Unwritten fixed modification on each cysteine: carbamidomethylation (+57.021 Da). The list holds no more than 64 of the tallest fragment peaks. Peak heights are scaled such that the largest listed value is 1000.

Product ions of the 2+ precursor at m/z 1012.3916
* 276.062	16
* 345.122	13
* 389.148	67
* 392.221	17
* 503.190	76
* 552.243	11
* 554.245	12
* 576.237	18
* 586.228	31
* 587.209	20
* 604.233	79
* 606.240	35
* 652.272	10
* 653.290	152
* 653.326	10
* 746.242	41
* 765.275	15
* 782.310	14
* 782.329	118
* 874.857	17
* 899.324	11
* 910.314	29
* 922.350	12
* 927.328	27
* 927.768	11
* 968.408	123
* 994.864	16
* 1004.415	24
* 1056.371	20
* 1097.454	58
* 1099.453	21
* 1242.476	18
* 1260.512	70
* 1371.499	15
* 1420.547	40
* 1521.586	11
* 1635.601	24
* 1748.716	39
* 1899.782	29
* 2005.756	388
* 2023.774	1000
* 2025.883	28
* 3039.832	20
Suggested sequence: CDLNTCYEWETCSASK
Certainty: 99%
Mods: only the fixed ones
Formula: C82H122N22O32S3
Calculated mass: 2022.7758 Da
Observed mass: 2022.769 Da
Order not shown by the fragments: C1-D2, C12-K16
Labelled peaks: p at 2023.774, y6 at 653.290, y8 at 968.408, y7 at 782.329, b5 at 604.233, b4 at 503.190, y10 at 1260.512, b3 at 389.148, y9 at 1097.454, y11 at 1420.547, y14 at 1748.716, b5-H2O at 586.228, b7-NH3 at 910.314, b7 at 927.328, b5-NH3 at 587.209, b8 at 1056.371, y14++ at 874.857, b2 at 276.062, b10 at 1371.499, y5 at 552.243, y12 at 1521.586

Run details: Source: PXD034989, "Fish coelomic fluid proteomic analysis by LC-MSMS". The protease used was trypsin. The instrument was timsTOF Pro.